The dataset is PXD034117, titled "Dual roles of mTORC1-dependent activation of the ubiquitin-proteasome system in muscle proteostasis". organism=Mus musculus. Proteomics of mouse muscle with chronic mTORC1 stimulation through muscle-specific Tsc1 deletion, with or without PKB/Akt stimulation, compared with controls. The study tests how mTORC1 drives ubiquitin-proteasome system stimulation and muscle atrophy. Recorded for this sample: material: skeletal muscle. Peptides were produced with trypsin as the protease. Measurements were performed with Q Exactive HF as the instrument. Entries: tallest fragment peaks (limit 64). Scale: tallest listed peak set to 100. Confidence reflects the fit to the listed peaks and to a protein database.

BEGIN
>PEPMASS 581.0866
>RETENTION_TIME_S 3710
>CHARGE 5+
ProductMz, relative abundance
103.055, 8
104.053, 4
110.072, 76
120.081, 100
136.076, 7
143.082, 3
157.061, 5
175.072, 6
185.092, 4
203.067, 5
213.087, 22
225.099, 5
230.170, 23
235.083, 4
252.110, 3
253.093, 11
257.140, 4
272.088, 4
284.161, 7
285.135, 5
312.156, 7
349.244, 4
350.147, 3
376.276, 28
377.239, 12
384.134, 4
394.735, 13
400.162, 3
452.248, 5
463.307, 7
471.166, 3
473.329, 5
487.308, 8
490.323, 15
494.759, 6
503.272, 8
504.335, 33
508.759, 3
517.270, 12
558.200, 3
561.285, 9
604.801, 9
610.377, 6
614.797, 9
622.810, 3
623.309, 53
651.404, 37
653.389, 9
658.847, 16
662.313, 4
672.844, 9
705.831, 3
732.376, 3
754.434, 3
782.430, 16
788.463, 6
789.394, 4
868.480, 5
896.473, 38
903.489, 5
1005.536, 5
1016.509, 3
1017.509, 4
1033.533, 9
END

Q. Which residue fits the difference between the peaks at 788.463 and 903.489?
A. Measured gap 115.026 versus residue mass 115.027: a match to aspartate (D).

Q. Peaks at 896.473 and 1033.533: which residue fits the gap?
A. A difference of 137.060 is observed; it matches histidine (H), residue mass 137.059.

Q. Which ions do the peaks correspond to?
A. 376.28 (y1 +K[+229.1629]); 504.34 (y2 +Q); 651.40 (y3 +F); 788.46 (y4 +H); 394.74 (y4^2); 903.49 (y5 +D); 452.25 (y5^2); 561.29 (y7^2 +SM); 604.80 (y8^2 +S); 662.31 (y9^2 +D); 705.83 (y10^2 +S); 377.24 (b1 +[+229.1629]-F); 490.32 (b2 +I); 653.39 (b3 +Y); 782.43 (b4 +E); 896.47 (b5 +N); 1033.53 (b6 +H); 517.27 (b6^2); 623.31 (b8^2 +PD); 672.84 (b9^2 +V); 487.31 (y2-NH3); 1017.51 (y6-NH3); 1016.51 (b6-NH3); 508.76 (b6-NH3^2); 614.80 (b8-NH3^2); 349.24 (a1); 754.43 (a4); 868.48 (a5); 1005.54 (a6); 157.06 (internal-SS-H2O); 175.07 (internal-SS); 185.09 (internal-PD-CO); 203.07 (internal-SD); 213.09 (internal-PD); 225.10 (internal-DH-CO); 252.11 (internal-NH); 253.09 (internal-DH); 257.14 (internal-HF-CO); 285.14 (internal-HF); 312.16 (internal-PDV); 350.15 (internal-HPD); 384.13 (internal-MDH); 400.16 (internal-DHF); 471.17 (internal-SMDH); 104.05 (imm(M)); 110.07 (imm(H)); 120.08 (imm(F)); 136.08 (imm(Y)); 230.17 (cleaved tag)

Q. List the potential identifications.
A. [+229.1629]-FIYENHPDVFSDSSMDHFQK[+229.1629] - 99%

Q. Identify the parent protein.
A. Myozenin-1 (Myoz1, Q9JK37), residues 70 to 89.

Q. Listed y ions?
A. y1, y2, y3, y4, y5, y7, y8, y9 and y10.

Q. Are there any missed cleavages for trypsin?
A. No site was missed.

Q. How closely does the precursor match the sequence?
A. The m/z calculates to 581.0842, so the error is +4.2 ppm.